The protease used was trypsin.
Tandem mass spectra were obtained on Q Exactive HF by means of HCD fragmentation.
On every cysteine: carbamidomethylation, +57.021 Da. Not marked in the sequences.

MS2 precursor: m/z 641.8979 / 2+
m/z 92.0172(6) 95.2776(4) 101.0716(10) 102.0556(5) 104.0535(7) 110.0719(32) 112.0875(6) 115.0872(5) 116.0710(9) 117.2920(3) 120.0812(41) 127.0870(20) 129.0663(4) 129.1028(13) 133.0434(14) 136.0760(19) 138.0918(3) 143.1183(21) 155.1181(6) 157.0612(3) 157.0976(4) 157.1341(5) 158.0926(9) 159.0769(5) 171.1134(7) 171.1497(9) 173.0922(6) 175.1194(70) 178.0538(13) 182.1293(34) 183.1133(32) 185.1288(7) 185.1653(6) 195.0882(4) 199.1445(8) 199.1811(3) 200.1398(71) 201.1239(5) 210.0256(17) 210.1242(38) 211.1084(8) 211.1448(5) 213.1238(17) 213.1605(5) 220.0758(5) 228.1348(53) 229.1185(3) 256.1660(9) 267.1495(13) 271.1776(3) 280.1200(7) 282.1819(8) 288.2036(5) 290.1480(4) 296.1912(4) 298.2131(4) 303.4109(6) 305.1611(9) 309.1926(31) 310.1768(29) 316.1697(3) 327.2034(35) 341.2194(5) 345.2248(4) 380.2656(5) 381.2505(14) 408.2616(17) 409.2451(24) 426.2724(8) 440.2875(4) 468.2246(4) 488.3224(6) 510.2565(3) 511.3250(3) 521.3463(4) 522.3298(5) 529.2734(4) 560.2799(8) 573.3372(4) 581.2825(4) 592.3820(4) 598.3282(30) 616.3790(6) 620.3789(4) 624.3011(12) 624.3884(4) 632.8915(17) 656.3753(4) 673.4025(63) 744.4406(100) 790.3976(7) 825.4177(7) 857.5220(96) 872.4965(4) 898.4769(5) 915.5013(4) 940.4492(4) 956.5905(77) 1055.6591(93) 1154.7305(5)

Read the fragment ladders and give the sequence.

From precursor m/z 641.8979 and charge 2+, the neutral mass comes to 1281.781 Da.

In the y series, reading runs from the C-terminus and begins at water plus a proton (19.018):
y1 175.1194: +156.1016 = R
y2 288.2036: +113.0842 = L/I
y4 488.3224: +200.1188 = perhaps L/I + S, or T + V (order unknown)
y5 616.3790: +128.0566 = Q
y6 673.4025: +57.0235 = G
y7 744.4406: +71.0381 = A
y8 857.5220: +113.0814 = L/I
y9 956.5905: +99.0685 = V
y10 1055.6591: +99.0686 = V
y11 1154.7305: +99.0714 = V
Interval from the last y ion to the full peptide (MH+): 128.06 = Q

Take a proton (1.007) as the start and read the b series from the N-terminus:
b2 228.1348: +227.1275 = perhaps A + R, or L/I + N, or Q + V (order unknown)
b3 327.2034: +99.0686 = V
b4 426.2724: +99.0690 = V

What the steps support is QVVVLAGQ[200.1188 Da]LR; they leave the rest open. L stands for leucine or isoleucine, which have the same mass.

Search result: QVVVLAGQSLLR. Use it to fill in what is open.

200.1188 Da is SL, whose residues add up to 200.116.
Peptide mass: 1281.777 Da (calculated).

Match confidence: confident, 99%
Fragment matches: a1 (101.07), R-NH3 immonium (112.09), internal AG (129.07), internal LA-CO (157.13), y1-NH3 (158.09), internal VV-CO (171.15), y1 (175.12), internal SL-H2O (183.11), internal LA (185.13), internal VL-CO (185.17), internal VV (199.14), a2 (200.14), internal SL (201.12), b2-H2O (210.12), b2-NH3 (211.11), internal VL (213.16), b2 (228.13), y2-NH3 (271.18), y2 (288.20), internal VVV (298.21), b3-H2O (309.19), b3-NH3 (310.18), b3 (327.20), internal VLAG (341.22), b4-H2O (408.26), b4-NH3 (409.25), b4 (426.27), y4 (488.32), b5-H2O (521.35), b5-NH3 (522.33), b6-H2O (592.38), y5 (616.38), p-H2O++ (632.89), y6-NH3 (656.38), y6 (673.40), y7 (744.44), y8 (857.52), y9 (956.59), y10 (1055.66), y11 (1154.73)